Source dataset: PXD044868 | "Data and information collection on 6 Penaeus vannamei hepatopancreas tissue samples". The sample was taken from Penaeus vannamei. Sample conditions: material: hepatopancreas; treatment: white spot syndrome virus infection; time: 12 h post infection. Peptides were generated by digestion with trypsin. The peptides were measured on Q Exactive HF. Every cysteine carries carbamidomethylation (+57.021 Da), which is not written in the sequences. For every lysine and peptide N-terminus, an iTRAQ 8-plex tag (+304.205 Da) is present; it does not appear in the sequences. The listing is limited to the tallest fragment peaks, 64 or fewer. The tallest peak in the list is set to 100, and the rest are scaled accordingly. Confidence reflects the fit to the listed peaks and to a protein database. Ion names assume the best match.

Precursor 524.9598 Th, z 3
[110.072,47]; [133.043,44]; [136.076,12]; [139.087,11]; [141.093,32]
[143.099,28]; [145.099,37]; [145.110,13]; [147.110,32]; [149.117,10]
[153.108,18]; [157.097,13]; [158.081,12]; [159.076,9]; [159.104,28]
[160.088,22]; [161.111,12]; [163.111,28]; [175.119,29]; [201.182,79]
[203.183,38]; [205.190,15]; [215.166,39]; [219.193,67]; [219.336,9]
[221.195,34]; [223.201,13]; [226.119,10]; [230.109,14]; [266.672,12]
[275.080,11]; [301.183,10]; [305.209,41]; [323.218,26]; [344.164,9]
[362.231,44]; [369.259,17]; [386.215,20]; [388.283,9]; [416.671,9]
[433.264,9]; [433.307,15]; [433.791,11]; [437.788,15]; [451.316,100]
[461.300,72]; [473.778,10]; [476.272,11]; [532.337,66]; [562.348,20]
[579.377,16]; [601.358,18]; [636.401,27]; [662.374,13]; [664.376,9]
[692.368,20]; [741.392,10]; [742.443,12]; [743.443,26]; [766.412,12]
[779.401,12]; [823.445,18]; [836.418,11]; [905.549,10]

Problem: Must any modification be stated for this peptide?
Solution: The answer is no.

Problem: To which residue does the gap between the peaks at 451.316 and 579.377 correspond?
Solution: A difference of 128.061 is observed; it matches glutamine (Q), residue mass 128.059.

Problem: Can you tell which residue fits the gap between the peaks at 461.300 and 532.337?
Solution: Delta = 71.037; match: alanine (A) (residue mass 71.037).

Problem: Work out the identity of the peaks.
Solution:
y1 451.316
y2 579.377
y3 636.401
b1 362.231
b2 461.300
b3 532.337
b4 692.368
b5 779.401
b6 836.418
y2-NH3 562.348
a2 433.307
a4 664.376
imm C(cam) 133.043
whole tag 305.209

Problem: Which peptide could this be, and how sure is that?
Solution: {"GVACSGTGQK": "99%"}